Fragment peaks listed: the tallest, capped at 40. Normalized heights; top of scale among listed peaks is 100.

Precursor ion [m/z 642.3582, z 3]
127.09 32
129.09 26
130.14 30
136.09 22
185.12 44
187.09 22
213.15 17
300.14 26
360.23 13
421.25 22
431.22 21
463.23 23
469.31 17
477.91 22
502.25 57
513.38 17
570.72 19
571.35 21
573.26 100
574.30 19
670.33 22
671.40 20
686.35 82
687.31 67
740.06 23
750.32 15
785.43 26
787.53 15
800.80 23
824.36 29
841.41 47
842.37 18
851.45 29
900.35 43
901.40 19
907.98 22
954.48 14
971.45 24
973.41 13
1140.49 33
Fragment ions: 360.23 y3, 431.22 y4, 502.25 y5, 573.26 y6, 686.35 y7, 785.43 y8, 900.35 y9, 971.45 y10, 300.14 b5++, 670.33 b6, 841.41 b7, 421.25 b7++, 954.48 b8, 513.38 b9++, 1140.49 b10, 570.72 b10++, 824.36 b7-NH3, 129.09 a1, 477.91 b8++ or y10-NH3++, 574.30 y6 isotope, 842.37 b7 isotope, 901.40 y9 isotope
Possible peptides: {"RAELEAK[Carbamyl]LADVLAAANAR": "fairly confident, 90%"}
PTMs: carbamylation on K7 | Molecular formula: C81H141N27O27 | Precursor mass error: +1.9 ppm | Order not shown by the fragments: R1-E5, N16-R18

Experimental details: The peptides result from digestion with trypsin. These are HCD spectra acquired on Orbitrap Fusion. Fragment masses are of low resolution, good to about 0.5 m/z.